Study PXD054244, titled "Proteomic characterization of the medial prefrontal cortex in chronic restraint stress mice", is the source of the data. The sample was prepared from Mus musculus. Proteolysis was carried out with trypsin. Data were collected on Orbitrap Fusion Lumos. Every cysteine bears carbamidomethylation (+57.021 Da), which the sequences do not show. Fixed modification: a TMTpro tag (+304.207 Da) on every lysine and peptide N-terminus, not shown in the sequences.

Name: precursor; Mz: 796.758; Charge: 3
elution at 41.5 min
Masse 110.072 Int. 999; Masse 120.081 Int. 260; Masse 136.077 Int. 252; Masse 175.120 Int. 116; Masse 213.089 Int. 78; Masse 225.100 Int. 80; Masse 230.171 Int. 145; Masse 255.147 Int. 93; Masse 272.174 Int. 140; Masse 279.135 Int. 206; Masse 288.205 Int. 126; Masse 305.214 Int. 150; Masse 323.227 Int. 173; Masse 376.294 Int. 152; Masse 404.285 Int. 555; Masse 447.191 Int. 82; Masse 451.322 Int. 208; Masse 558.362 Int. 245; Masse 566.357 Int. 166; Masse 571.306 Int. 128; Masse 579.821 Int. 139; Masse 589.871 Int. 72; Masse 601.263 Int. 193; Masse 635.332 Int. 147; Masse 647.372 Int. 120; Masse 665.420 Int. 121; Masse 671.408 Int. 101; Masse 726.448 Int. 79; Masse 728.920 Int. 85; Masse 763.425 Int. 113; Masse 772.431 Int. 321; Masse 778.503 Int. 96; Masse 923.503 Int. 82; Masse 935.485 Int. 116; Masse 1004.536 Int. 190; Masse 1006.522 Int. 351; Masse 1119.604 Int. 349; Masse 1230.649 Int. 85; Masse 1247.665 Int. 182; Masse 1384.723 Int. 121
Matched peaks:
m/z 175.120: y1
m/z 272.174: y2
m/z 935.485: y7
m/z 1006.522: y8
m/z 1119.604: y9
m/z 1247.665: y10
m/z 1384.723: y11
m/z 404.285: b1
m/z 558.362: b3
m/z 726.448: b5
m/z 1004.536: b7
m/z 571.306: b8^2+
m/z 635.332: b9^2+
m/z 255.147: y2-17
m/z 1230.649: y10-17
m/z 376.294: a1
m/z 447.191: int. PAYD
m/z 601.263: int. PGPAYD
m/z 110.072: immonium H
m/z 136.077: immonium Y
m/z 305.214: cleaved tag
Candidates, best first:
  VPGPAYDHQIAYCNLLPR	99%
Elemental formula: C102[13C]7H167N27[15N]2O29S
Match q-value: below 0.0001
Observed mass: 2387.252 Da
Order taken from the database: P2-G3, P4-A5, Y6-D7, Y12-L16